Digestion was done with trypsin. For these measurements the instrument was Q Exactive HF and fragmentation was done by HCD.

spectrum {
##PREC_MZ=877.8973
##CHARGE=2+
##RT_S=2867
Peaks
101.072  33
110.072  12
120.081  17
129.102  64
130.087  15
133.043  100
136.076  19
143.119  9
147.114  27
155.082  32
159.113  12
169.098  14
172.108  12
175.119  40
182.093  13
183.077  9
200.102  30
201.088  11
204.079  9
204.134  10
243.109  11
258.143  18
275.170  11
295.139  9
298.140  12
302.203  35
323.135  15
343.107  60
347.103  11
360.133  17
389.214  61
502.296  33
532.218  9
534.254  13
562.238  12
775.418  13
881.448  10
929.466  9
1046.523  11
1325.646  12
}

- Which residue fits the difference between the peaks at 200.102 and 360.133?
  The residue mass of cysteine (C) with carbamidomethylation is 160.031, which matches the gap of 160.031.

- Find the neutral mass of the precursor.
  A neutral mass of 1753.780 Da follows from (m/z − 1.00728) × 2.

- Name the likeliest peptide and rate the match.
  QAC(+57.02)ADGETFC(+57.02)IINQK (very strong)

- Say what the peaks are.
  {"101.07": "a1", "120.08": "imm(F)", "129.10": "y1-H2O", "130.09": "y1-NH3", "133.04": "imm(C(cam))", "147.11": "y1", "172.11": "a2", "182.09": "b2-H2O", "183.08": "b2-NH3", "200.10": "b2", "243.11": "internal NQ", "258.14": "y2-NH3", "275.17": "y2", "343.11": "b3-NH3", "347.10": "internal C(+57.02)AD", "360.13": "b3", "389.21": "y3", "502.30": "y4", "775.42": "y6"}

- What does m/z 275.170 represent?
  Peak m/z 275.170 -> y2: the last 2 residues (QK), charge 1+.